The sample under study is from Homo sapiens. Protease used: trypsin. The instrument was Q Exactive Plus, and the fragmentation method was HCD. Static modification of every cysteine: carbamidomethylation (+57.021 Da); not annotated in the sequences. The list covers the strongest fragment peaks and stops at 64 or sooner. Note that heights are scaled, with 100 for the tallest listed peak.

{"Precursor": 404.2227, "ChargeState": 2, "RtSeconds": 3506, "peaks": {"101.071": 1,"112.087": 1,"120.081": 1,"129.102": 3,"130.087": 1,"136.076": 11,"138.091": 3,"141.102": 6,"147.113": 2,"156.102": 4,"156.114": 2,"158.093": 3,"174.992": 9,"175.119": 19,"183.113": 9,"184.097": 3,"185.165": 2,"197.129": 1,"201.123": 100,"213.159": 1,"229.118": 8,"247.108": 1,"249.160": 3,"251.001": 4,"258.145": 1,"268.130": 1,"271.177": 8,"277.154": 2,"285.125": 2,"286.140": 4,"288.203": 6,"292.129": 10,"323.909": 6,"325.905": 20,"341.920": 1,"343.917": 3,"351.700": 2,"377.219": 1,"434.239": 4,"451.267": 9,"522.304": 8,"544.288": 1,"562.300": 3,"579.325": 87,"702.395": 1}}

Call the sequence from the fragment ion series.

The precursor at m/z 404.2227 with charge 2+ has a neutral mass of 806.431 Da.

Reading from the C-terminal end, the y series starts at water plus a proton (19.018):
y1 175.119: +156.101 = R
y2 288.203: +113.084 = L/I
y3 451.267: +163.064 = Y
y4 522.304: +71.037 = A
y5 579.325: +57.021 = G
Going from the last y ion to the whole peptide (MH+): 228.11 = a gap that may be D + L/I, or E + V, or M + P (this step gives no order)

Series: b; read from: N-terminus; start: a proton (1.007):
b2 229.118: +228.111 = a gap that may be D + L/I, or E + V, or M + P (this step gives no order)
b3 286.140: +57.022 = G

Combined: [228.111]GAYLR. These steps give only the mass of each gap. I and L are not distinguished.

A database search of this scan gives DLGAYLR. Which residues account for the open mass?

228.111: DL, 228.111 by calculation
Whole peptide: calculated 806.429 Da, measured 806.431.

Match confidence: 0.99
Ion assignments: 175.119 (y1), 288.203 (y2), 451.267 (y3), 522.304 (y4), 579.325 (y5), 229.118 (b2), 286.140 (b3), 158.093 (y1-NH3), 271.177 (y2-NH3), 434.239 (y3-NH3), 562.300 (y5-NH3), 268.130 (b3-H2O), 201.123 (a2), 258.145 (a3), 249.160 (internal YL-CO), 277.154 (internal YL), 292.129 (internal GAY), 112.087 (Imm-R-NH3), 136.076 (Imm-Y)